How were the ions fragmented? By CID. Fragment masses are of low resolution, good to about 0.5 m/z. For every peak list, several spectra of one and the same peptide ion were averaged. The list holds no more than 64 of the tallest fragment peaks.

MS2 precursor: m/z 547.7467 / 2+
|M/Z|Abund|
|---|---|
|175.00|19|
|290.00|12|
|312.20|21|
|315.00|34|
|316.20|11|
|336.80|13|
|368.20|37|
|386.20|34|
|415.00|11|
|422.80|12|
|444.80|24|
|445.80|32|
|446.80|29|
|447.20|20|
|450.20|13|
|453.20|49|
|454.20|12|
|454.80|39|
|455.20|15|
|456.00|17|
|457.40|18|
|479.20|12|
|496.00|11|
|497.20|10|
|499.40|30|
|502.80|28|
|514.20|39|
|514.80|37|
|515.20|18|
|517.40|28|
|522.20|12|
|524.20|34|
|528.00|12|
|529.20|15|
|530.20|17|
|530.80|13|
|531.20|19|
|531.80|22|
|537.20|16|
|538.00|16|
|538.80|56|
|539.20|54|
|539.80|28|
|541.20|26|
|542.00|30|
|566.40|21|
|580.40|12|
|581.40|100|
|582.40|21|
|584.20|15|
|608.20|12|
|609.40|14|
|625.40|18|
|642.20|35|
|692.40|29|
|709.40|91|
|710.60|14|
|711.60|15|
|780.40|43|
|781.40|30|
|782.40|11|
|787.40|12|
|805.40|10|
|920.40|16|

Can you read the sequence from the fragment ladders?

Precursor record: m/z 547.7467 | charge 2+ | neutral mass 1093.479 Da.

y series from the C-terminal end, starting value H2O + H+ (19.018):
y1 175.00: +155.98 = R
y3 453.20: +278.20 = a gap that fits D + Y, or F + M, or M + M(+15.99) (order open)
y4 581.40: +128.20 = K/Q
y5 709.40: +128.00 = K/Q
y6 780.40: +71.00 = A
Last y -> MH+ (whole peptide): 314.09 = a gap that fits K/Q + W (order open)

Series: b; read from: N-terminus; start: a proton (1.007):
b? 315.00: +313.99 = a gap that fits K/Q + W (order open)
b? 386.20: +71.20 = A
b? 514.20: +128.00 = K/Q
b? 642.20: +128.00 = K/Q
b? 805.40: +163.20 = Y
b? 920.40: +115.00 = D
How far from the last b ion to MH+ minus water? 156.08 = R

These steps get as far as {313.99}A(K/Q)(K/Q)YDR, leaving the gaps open.

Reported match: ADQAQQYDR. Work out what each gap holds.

The gap of 313.99 is ADQ, calculated 314.123.
Its calculated mass is 1093.479 Da, and the precursor gives 1093.479.

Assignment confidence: 0.99
Peaks accounted for:
- y1, 175.00
- b3, 315.00
- b4-H2O, 368.20
- b4, 386.20
- y3, 453.20
- y3 iso1, 454.20
- y7++, 454.80
- b5, 514.20
- prec-H2O++, 538.80
- y4, 581.40
- y4 iso1, 582.40
- b6, 642.20
- y5, 709.40
- y5 iso1, 710.60
- y6, 780.40
- b7-H2O, 787.40
- b7, 805.40
- b8, 920.40